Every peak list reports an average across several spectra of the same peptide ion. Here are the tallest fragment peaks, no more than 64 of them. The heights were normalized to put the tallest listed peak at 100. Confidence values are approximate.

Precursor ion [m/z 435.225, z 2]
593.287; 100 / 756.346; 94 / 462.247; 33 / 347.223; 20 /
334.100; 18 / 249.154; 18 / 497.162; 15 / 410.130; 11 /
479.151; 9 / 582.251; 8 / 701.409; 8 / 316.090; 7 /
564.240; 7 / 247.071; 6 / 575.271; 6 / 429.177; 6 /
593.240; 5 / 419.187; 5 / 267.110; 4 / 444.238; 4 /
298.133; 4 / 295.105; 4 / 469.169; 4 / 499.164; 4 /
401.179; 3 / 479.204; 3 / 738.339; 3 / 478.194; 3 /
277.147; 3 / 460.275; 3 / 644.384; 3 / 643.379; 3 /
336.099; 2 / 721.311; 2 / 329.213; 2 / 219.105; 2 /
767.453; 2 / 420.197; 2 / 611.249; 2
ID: LYMDSLK - 99%
Modifications: none
Chemical formula: C39H64N8O12S
Calculated mass: 868.4364 Da
Intensity explained: 80%
Bonds covered: 4 of 6
Assignments: 247.071 (internal-MD) | 249.154 (a2) | 267.110 (internal-YM-CO) | 277.147 (b2) | 295.105 (internal-YM) | 316.090 (internal-MDS-H2O) | 329.213 (y3-H2O) | 334.100 (internal-MDS) | 347.223 (y3) | 410.130 (internal-YMD) | 444.238 (y4-H2O) | 462.247 (y4) | 497.162 (internal-YMDS) | 575.271 (y5-H2O) | 593.287 (y5) | 738.339 (y6-H2O) | 756.346 (y6)

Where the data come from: The sample material stems from Zea mays. Fragment ions were generated by CID.